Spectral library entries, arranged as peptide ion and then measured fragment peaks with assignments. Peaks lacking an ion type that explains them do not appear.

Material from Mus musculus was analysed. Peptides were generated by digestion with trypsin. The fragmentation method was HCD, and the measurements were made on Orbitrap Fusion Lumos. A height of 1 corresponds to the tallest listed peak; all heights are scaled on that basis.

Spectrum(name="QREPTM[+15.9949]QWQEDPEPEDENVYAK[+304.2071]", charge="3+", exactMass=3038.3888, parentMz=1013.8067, msms=[(159.091, 0.102, "immonium W"), (199.108, 0.184, "int PT"), (227.102, 0.265, "int EP"), (244.092, 0.045, "int EN"), (245.077, 0.053, "int ED"), (267.156, 0.040, "b2-H2O+"), (268.140, 0.110, "b2-NH3+"), (285.167, 0.076, "b2+"), (305.214, 0.079, "whole tag"), (324.118, 0.045, "int EDP-H2O"), (324.155, 0.038, "int PEP"), (342.130, 0.336, "int EDP"), (359.119, 0.057, "int DEN"), (386.214, 0.057, "a3+"), (414.210, 0.090, "b3+"), (451.320, 0.554, "y1+"), (453.198, 0.041, "int PEPE"), (471.172, 0.157, "int EDPE"), (522.357, 0.675, "y2+"), (585.215, 0.210, "int PEDEN"), (657.284, 0.039, "b10-NH3++"), (684.284, 0.132, "int PEDENV"), (685.421, 1.000, "y3+"), (759.348, 0.069, "b6+"), (784.491, 0.192, "y4+"), (823.406, 0.038, "b7-CH4SO+"), (859.409, 0.039, "a7+"), (887.405, 0.055, "b7+"), (898.530, 0.112, "y5+"), (1073.481, 0.056, "b8+"), (1142.601, 0.061, "y7+"), (1368.691, 0.043, "y9+"), (1369.685, 0.052, "y9+ isotope"), (1381.612, 0.138, "b11-CH4SO+"), (1382.620, 0.155, "b11-CH4SO+ isotope")])
Conf.: probable, 90%
Other contenders: QREP[+15.9949]TMQWQEDPEPEDENVYAK[+304.2071] [outside chance, 10%]